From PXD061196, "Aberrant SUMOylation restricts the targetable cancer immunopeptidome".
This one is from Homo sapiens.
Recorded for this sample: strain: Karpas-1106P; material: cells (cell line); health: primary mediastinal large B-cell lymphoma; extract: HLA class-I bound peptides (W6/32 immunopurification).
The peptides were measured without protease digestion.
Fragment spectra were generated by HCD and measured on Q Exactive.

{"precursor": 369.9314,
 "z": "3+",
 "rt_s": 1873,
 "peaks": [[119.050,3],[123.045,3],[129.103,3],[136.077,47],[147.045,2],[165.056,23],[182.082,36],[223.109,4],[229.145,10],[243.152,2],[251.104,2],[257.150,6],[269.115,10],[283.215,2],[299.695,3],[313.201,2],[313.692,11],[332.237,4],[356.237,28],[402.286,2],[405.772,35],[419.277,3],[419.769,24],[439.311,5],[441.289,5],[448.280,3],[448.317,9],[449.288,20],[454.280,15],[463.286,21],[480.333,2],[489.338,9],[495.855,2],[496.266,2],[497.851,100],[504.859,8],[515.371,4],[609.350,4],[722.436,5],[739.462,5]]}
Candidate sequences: {"LPRLIIRKV": "99%"}
Chemical formula: C52H98N16O10 | Share of listed intensity explained: 25% | Backbone bonds with an ion: 5 of 8 | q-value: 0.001 | From protein: Recombining binding protein suppressor of hairless (RBPJ, Q06330) | Organism: Homo sapiens | Observed mass: 1106.772 Da
Peak labels:
ion	m/z
y(8)(3+)	332.237
y(3)	402.286
b(4)	480.333
y(8)-NH3(2+)	489.338
b(8)(2+)	495.855
y(8)(2+)	497.851
y(4)	515.371